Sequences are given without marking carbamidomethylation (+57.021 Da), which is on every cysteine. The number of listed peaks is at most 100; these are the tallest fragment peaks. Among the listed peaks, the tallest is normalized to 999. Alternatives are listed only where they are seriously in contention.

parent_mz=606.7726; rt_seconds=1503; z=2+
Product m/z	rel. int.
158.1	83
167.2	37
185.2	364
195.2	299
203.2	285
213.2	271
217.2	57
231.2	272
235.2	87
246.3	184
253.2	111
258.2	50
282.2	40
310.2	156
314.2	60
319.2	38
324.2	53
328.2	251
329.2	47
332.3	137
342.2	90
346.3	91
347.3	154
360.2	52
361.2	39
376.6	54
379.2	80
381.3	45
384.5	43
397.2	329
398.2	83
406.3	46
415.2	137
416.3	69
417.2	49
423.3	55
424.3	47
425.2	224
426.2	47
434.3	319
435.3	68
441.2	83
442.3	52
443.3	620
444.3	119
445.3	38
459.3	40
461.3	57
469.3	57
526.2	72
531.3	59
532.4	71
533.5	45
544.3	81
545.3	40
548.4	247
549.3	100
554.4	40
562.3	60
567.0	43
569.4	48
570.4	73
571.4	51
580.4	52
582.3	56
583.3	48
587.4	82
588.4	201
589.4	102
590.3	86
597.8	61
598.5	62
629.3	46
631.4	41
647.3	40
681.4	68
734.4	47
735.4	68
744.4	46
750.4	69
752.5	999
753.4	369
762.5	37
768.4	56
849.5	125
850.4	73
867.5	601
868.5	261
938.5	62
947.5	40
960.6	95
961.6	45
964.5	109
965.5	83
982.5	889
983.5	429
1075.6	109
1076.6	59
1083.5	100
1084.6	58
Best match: ETDDFGNSTVK
Match probability: 99%
Modified residues: none
Elemental formula: C50H77N13O22
Calculated mass: 1211.5306 Da
Error: +0.0 ppm
Intensity explained: 57%
Bond coverage: 8 of 10
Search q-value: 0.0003
Peak identities:
y7	752.5
y9	982.5
b4-H2O	443.3
y8	867.5
y9+i	983.5
y7+i	753.4
y4	434.3
a2	203.2
b2	231.2
b2-H2O	213.2
y8+i	868.5
b3-H2O	328.2
y5	548.4
y2	246.3
y3	347.3
y8-H2O	849.5
b4-H2O+i	444.3
y9-H2O	964.5
y10	1083.5
y5+i	549.3
b3	346.3
y6-H2O	587.4
y7-NH3	735.4
y4+i	435.3
y5-NH3	531.3
y10+i	1084.6
b4	461.3
y7-H2O	734.4
b6-H2O	647.3

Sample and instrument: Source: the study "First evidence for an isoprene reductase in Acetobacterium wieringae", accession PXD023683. The sample: organism: enrichment culture (Acetobacterium wieringae and Comamonas sp.); material: cells; medium: H2/bicarbonate minimal medium; treatment: isoprene; time: 10 days. Protein digestion was performed with trypsin. Acquired on Orbitrap Fusion Lumos with HCD. Fragment m/z values are accurate only to about 0.5.